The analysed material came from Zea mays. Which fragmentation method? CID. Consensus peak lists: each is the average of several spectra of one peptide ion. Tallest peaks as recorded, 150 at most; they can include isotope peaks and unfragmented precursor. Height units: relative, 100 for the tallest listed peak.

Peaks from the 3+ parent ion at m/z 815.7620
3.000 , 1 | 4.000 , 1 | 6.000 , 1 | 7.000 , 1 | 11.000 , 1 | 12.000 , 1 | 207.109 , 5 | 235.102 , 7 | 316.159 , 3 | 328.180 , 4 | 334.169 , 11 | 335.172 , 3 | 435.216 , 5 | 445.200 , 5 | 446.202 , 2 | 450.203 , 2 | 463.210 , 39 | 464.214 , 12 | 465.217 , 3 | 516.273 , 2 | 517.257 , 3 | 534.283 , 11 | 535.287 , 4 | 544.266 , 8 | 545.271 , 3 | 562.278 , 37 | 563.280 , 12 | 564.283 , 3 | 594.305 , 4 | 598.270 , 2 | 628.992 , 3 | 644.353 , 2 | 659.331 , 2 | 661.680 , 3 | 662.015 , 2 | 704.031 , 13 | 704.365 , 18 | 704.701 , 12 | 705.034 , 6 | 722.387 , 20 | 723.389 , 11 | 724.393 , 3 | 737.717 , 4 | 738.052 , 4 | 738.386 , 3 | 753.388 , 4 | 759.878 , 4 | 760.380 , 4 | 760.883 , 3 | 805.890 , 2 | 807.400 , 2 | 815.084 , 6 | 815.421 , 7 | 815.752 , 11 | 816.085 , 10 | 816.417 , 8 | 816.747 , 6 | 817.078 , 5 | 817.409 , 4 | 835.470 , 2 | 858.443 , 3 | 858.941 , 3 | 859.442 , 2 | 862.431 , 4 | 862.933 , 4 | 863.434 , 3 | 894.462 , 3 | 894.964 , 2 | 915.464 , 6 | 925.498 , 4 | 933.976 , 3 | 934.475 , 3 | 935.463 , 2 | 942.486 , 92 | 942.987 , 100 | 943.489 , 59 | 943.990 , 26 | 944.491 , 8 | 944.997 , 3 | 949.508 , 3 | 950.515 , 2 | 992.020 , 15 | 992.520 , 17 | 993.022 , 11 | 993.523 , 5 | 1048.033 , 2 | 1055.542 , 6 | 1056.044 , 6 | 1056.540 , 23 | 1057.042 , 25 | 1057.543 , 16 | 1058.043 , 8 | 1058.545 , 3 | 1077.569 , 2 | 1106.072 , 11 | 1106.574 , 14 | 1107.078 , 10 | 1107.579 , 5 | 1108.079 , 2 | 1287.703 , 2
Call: SFVEVPAGSHFPIQNLPFGVFR
ID confidence: 0.99
Alternatives: n/a
Share of listed intensity explained: 85%
Residues the ladder does not order: S1-F2, G8-F11, P12-I13, P17-R22
Explained peaks: 722.387 y6, 835.470 y7, 949.508 y8, 1077.569 y9, 1287.703 y11, 644.353 y11 2+, 858.443 y15 2+, 942.486 y17 2+, 992.020 y18 2+, 1056.540 y19 2+, 704.701 y19 3+, 1106.072 y20 2+, 737.717 y20 3+, 235.102 b2, 334.169 b3, 463.210 b4, 562.278 b5, 659.331 b6, 805.890 b15 2+, 862.431 b16 2+, 933.976 y17-NH3 2+, 1048.033 y19-NH3 2+, 316.159 b3-H2O, 445.200 b4-H2O, 544.266 b5-H2O, 207.109 a2, 435.216 a4, 534.283 a5, 815.752 precursor 3+, 328.180 internal-VEV, 450.203 internal-PAGSH, 335.172 b3 M+1, 446.202 b4-H2O M+1, 464.214 b4 M+1, 465.217 b4 M+2, 535.287 a5 M+1, 545.271 b5-H2O M+1, 563.280 b5 M+1, 564.283 b5 M+2, 705.034 y19 3+ M+1, 723.389 y6 M+1, 724.393 y6 M+2, 738.052 y20 3+ M+1, 738.386 y20 3+ M+2, 816.085 precursor 3+ M+1, 816.417 precursor 3+ M+2, 816.747 precursor 3+ M+3, 858.941 y15 2+ M+1, 859.442 y15 2+ M+2, 862.933 b16 2+ M+1, 863.434 b16 2+ M+2, 934.475 y17-NH3 2+ M+1, 942.987 y17 2+ M+1, 943.489 y17 2+ M+2, 943.990 y17 2+ M+3, 950.515 y8 M+1, 992.520 y18 2+ M+1, 993.022 y18 2+ M+2, 993.523 y18 2+ M+3, 1057.042 y19 2+ M+1, 1057.543 y19 2+ M+2, 1058.043 y19 2+ M+3, 1106.574 y20 2+ M+1, 1107.078 y20 2+ M+2, 1107.579 y20 2+ M+3